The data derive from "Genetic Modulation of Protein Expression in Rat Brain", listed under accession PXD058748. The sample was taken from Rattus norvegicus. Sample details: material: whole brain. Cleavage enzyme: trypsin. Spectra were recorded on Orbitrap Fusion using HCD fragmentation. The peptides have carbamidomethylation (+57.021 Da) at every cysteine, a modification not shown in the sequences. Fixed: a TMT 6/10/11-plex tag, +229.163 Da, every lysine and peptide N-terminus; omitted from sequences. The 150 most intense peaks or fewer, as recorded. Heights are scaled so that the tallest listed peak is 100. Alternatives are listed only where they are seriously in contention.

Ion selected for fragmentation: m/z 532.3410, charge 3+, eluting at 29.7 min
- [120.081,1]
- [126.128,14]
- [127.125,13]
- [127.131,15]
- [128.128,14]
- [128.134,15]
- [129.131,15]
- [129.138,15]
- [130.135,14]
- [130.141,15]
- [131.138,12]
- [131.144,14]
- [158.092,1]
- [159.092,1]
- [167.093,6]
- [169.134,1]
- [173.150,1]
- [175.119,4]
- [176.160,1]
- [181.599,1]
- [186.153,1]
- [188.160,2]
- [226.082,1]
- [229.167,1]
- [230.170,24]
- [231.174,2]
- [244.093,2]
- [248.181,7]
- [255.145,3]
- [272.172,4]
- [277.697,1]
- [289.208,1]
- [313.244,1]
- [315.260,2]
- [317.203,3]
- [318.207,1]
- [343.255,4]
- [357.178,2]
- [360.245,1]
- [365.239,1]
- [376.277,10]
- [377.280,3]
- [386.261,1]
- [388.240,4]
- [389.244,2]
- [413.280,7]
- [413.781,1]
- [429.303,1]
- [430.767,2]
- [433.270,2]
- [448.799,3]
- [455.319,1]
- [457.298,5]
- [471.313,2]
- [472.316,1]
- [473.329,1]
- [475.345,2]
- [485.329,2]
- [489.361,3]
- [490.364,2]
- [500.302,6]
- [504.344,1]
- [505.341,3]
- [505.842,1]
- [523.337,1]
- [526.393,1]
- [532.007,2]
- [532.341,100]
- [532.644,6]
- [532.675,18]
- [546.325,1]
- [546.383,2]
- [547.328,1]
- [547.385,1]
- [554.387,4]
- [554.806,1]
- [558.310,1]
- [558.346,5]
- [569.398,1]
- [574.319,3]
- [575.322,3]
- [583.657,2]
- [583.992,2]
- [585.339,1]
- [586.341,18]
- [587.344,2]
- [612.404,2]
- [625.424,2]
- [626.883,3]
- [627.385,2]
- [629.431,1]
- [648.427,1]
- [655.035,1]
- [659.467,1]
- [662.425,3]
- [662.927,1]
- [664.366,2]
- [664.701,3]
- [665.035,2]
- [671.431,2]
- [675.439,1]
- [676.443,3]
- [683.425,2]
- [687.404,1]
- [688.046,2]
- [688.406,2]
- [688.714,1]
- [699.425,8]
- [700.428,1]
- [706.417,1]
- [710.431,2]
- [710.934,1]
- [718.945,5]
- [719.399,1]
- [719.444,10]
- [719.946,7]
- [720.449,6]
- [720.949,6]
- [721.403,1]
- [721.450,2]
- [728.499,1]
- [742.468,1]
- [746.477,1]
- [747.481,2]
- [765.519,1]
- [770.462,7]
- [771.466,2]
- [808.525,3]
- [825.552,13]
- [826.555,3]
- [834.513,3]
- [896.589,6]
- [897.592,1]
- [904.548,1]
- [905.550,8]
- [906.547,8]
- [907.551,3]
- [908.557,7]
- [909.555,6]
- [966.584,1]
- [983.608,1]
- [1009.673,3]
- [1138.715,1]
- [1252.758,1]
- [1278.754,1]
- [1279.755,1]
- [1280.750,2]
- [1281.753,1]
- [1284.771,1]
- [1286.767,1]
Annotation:
reporter 126.128
reporter 127.125
reporter 127.131
reporter 128.128
reporter 128.134
reporter 129.131
reporter 129.138
reporter 130.135
reporter 130.141
reporter 131.138
reporter 131.144
y1-NH3 158.092
y1 175.119
tag ion 230.170
tag ion isotope 231.174
y2-NH3 255.145
y2 272.172
a1 315.260
b1 343.255
int NEL 357.178
y5 2+ 413.280
y5 2+ isotope 413.781
a2 429.303
y6 2+ 448.799
b2 457.298
y7 2+ 505.341
y7 2+ isotope 505.842
parent 3+ 532.341
parent 3+ isotope 532.675
int PVK 554.387
a3 558.346
b3 586.341
b3 isotope 587.344
y3-NH3 612.404
int APVK 625.424
y9 2+ 626.883
y9 2+ isotope 627.385
y3 629.431
b8 2+ 662.425
b8 2+ isotope 662.927
a4 671.431
b4 699.425
b4 isotope 700.428
y4 728.499
a5 742.468
b5 770.462
b5 isotope 771.466
y5-NH3 808.525
y5 825.552
y5 isotope 826.555
y6 896.589
y6 isotope 897.592
b7 966.584
y7 1009.673
y8 1138.715
y9 1252.758
ID: LNELAPVKPR
Reliability: 0.99
Formula: C67[13C]8H129N17[15N]2O18; Calculated mass: 1593.9972 Da; Precursor error: +2.5 ppm; Explained intensity: 66%; Protein match: High affinity choline transporter 1 (Slc5a7, Q9JMD7); Residues: 539-548; Order not shown by the fragments: none